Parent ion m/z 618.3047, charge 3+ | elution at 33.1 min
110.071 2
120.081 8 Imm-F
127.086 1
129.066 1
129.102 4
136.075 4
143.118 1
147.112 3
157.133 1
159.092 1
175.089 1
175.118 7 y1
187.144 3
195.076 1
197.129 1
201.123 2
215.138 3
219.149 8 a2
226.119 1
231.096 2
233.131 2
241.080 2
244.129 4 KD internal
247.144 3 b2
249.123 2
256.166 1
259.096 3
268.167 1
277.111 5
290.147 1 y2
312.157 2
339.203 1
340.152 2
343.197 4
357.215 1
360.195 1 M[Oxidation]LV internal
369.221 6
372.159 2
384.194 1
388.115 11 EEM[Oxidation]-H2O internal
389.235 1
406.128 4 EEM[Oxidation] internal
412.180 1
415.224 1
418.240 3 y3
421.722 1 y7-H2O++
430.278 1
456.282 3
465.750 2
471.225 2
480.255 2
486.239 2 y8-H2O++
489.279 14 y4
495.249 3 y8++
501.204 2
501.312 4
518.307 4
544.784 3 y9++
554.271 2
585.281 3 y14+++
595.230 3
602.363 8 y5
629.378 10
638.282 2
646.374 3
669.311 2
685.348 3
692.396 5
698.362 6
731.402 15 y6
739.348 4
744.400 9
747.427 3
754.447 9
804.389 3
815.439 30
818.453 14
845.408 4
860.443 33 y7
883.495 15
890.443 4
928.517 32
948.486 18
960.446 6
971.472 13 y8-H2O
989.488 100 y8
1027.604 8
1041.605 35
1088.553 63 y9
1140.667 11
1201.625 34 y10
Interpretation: VFEEM[Oxidation]LVEEEIAKDR
Confidence in the match: 0.99
Mods: oxidation on M5
Precursor error: -0.1 ppm
Share of listed intensity explained: 51%
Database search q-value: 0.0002
Source protein: Gamma carbonic anhydrase (PPAR00522_LOCUS14646, A0A7S0YK00)
Precursor neutral mass: 1851.892 Da
Stretches of unproven order: E3-M5

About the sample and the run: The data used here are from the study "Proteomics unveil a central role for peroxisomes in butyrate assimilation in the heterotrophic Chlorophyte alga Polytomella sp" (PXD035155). In terms of species, the sample is from Polytomella sp. SAG 198.80. Conditions of this sample: strain: SAG 198.80; material: cells; medium: HBP medium with butyrate (1 gC/L); time: exponential growth phase. Digestion: trypsin. Tandem mass spectra were obtained on Q Exactive HF.